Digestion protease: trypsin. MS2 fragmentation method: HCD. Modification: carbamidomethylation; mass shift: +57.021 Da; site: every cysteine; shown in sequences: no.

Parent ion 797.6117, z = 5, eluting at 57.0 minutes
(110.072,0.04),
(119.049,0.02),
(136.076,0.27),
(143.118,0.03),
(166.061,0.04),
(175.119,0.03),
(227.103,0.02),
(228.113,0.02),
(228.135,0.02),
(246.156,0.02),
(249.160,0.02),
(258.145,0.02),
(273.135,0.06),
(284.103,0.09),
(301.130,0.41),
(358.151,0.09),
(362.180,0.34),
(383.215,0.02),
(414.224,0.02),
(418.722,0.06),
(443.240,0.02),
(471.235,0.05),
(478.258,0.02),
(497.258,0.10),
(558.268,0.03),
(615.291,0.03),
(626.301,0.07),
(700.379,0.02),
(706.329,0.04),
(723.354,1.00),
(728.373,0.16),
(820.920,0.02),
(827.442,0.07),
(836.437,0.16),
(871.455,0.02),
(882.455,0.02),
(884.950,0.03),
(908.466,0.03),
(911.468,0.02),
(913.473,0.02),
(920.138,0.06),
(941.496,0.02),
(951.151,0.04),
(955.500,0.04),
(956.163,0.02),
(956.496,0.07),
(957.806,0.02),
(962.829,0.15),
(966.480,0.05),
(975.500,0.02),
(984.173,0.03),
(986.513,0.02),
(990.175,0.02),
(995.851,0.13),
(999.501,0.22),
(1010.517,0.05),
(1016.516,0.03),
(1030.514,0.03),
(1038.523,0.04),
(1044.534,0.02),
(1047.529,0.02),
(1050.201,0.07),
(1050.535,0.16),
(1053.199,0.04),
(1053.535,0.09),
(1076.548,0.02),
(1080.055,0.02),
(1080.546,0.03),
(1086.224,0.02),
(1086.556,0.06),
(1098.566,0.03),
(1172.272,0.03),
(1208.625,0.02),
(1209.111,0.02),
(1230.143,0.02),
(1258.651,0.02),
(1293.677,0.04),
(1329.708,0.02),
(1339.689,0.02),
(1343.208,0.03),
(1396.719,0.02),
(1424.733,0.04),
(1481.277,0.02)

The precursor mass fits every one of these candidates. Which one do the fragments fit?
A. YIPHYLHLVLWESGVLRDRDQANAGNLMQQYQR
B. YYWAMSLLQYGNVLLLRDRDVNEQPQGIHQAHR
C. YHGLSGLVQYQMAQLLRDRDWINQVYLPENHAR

Answer: C

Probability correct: 99%
Annotated peaks:
mz,ion
175.119,y1
246.156,y2
383.215,y3
497.258,y4
626.301,y5
723.354,y6
362.180,y6(2+)
836.437,y7
418.722,y7(2+)
999.501,y8
1098.566,y9
913.473,y22(3+)
956.163,y23(3+)
1010.517,y24(3+)
1053.199,y25(3+)
1086.224,y26(3+)
301.130,b2
358.151,b3
471.235,b4
558.268,b5
615.291,b6
728.373,b7
827.442,b8
414.224,b8(2+)
955.500,b9
478.258,b9(2+)
920.138,b23(3+)
962.829,b24(3+)
995.851,b25(3+)
1050.201,b26(3+)
706.329,y6-NH3
1208.625,y10-H2O
1424.733,y23-H2O(2+)
273.135,a2
443.240,a4
700.379,a7
227.103,PE internal
228.135,VQ internal
258.145,GLS internal
110.072,H immonium
136.076,Y immonium
956.496,y23(3+) 13C
1050.535,b26(3+) 13C
1053.535,y25(3+) 13C
1086.556,y26(3+) 13C